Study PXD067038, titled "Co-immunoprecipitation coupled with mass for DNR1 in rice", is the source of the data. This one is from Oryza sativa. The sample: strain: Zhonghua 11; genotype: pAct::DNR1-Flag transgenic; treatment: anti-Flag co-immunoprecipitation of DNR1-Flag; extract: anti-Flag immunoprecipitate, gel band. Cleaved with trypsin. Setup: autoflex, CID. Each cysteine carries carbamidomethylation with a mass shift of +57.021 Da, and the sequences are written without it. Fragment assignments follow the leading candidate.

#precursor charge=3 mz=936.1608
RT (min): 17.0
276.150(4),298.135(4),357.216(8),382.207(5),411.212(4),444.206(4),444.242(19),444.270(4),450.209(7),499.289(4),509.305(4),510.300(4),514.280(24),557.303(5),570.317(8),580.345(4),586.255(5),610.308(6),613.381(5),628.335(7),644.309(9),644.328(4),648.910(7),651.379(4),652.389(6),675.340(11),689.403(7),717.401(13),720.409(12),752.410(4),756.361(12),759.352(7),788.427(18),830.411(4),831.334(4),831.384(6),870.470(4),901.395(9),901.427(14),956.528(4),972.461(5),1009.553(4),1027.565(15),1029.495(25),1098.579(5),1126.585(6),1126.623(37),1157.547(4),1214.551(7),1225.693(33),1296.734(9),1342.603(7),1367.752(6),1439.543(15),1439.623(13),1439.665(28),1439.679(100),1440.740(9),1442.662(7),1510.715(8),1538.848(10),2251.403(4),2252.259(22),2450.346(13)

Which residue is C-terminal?
That is lysine (K).

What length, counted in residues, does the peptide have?
33 amino acid residues.

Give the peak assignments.
276.150: y2; 357.216: b4; 444.242: y4; 499.289: b6; 509.305: internal PAAVVA; 570.317: b7; 644.328: y6; 689.403: a8; 717.401: b8; 759.352: y7; 788.427: b9; 901.427: y9; 956.528: b11; 972.461: y10; 1009.553: b12-H2O; 1027.565: b12; 1029.495: y11; 1126.623: b13; 1157.547: y13; 1214.551: y14; 1225.693: b14; 1296.734: b15; 1342.603: y16; 1367.752: b16; 1439.679: y17; 1510.715: y18

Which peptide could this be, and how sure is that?
LGVSAAAFAPAAVVAAPGAGGAGAAADEAPAEK
Assignment confidence: strong, 90%

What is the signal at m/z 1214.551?
The identity of the m/z 1214.551 peak is y14: the last 14 residues (GGAGAAADEAPAEK), charge 1+.

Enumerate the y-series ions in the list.
y2, y4, y6, y7, y9, y10, y11, y13, y14, y16, y17 and y18.

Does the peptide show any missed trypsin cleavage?
No.